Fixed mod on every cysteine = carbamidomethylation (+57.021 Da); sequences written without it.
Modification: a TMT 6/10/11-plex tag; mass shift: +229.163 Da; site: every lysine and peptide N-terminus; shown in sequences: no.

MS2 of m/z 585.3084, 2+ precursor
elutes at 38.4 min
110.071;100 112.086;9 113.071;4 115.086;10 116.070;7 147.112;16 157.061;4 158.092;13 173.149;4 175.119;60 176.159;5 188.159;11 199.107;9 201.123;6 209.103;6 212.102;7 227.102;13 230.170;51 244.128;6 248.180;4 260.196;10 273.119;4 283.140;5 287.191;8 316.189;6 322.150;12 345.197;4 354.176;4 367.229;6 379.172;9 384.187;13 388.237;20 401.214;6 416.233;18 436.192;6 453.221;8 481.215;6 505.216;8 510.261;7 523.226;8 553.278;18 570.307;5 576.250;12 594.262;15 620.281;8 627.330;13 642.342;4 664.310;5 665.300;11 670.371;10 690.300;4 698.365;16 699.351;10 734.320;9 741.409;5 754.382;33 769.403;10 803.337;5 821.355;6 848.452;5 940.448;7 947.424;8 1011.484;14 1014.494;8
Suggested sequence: GEPGGAAPER
Probability: 0.99
Competing matches: none
Monoisotopic mass: 1168.6039 Da
Precursor error: -1.4 ppm
Observed mass: 1168.602 Da
Fragment matches: 112.086 R-NH3 immonium | 158.092 y(1)-NH3+ | 175.119 y(1)+ | 212.102 internal PGG | 230.170 intact tag | 283.140 internal PGGA | 287.191 b(1)+ | 354.176 internal PGGAA | 384.187 y(3)-NH3+ | 388.237 a(2)+ | 401.214 y(3)+ | 416.233 b(2)+ | 570.307 b(4)+ | 627.330 b(5)+ | 670.371 a(6)+ | 698.365 b(6)+ | 741.409 a(7)+ | 754.382 y(8)+ | 769.403 b(7)+ | 848.452 b(8)-H2O+

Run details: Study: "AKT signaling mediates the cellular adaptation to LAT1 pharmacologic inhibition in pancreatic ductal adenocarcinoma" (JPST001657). Material from Homo sapiens was analysed. Experimental condition: strain: MIA PaCa-2; material: cells. The digesting enzyme was trypsin. Instrument | Q Exactive.